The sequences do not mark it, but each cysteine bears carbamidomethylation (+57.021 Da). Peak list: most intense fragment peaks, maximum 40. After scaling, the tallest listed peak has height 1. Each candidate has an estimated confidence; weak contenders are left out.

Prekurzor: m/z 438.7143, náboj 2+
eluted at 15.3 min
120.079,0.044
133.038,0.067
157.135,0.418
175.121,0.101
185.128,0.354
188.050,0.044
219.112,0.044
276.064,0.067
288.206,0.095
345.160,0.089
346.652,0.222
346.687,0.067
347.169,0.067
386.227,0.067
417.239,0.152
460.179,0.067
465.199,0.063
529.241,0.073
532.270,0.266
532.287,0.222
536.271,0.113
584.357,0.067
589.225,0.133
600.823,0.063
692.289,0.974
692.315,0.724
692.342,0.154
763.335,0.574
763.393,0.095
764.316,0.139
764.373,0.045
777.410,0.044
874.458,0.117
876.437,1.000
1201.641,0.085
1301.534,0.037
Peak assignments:
m/z 175.12: y1
m/z 288.21: y2
m/z 417.24: y3
m/z 532.27: y4
m/z 692.32: y5
m/z 346.65: y5++
m/z 763.34: y6
m/z 185.13: b2
m/z 345.16: b3
m/z 460.18: b4
m/z 589.23: b5
m/z 157.14: a2
m/z 276.06: int(CD)
Match: LACDELR [99%]
Modified residues: only the fixed ones
Intensity explained: 47%
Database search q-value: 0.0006
Precursor neutral mass: 875.414 Da
Residues the ladder does not order: none

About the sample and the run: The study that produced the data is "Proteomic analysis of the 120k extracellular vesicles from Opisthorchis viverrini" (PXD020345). Sample organism: Opisthorchis viverrini. Digestion enzyme: trypsin. Data were collected on TripleTOF 6600.